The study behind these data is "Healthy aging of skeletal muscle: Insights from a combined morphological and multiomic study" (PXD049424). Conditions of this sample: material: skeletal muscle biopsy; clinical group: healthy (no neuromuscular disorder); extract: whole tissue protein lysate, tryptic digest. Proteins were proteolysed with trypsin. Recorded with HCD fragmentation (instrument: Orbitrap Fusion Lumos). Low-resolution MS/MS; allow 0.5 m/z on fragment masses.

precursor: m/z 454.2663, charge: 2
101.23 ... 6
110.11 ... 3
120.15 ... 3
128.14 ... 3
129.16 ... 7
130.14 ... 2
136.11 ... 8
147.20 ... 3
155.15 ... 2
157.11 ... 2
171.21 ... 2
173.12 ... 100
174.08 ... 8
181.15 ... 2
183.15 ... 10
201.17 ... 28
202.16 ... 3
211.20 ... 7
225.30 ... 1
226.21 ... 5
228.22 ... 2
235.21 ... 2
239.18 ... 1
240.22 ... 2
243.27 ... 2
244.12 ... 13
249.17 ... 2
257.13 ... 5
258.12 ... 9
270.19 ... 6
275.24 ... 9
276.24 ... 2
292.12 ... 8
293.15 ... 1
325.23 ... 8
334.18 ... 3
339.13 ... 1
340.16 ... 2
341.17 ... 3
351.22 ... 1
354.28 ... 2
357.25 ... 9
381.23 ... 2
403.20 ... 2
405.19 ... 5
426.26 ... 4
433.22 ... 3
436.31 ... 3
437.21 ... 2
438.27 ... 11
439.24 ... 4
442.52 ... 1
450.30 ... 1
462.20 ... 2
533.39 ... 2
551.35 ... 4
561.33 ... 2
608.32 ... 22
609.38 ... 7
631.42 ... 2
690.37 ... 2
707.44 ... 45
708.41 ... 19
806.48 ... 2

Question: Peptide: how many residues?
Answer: It contains 8 residues.

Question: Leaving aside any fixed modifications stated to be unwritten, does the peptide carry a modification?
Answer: Modifications to report: none.

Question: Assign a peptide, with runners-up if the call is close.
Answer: TVVGLYQK (very high)

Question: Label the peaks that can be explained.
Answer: 129.16 -> y1-H2O; 136.11 -> imm Y; 147.20 -> y1; 173.12 -> a2; 183.15 -> b2-H2O; 201.17 -> b2; 257.13 -> y2-H2O; 258.12 -> y2-NH3; 275.24 -> y2; 357.25 -> b4; 438.27 -> y3; 439.24 -> y3 isotope; 551.35 -> y4; 608.32 -> y5; 609.38 -> y5 isotope; 707.44 -> y6; 708.41 -> y6 isotope

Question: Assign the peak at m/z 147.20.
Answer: m/z 147.20 is assigned as y1, that is, the last residue (K), charge 1+.

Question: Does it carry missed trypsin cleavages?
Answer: No.

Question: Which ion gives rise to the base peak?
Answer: At m/z 173.12: a2, corresponding to the first 2 residues (TV), charge 1+, minus CO.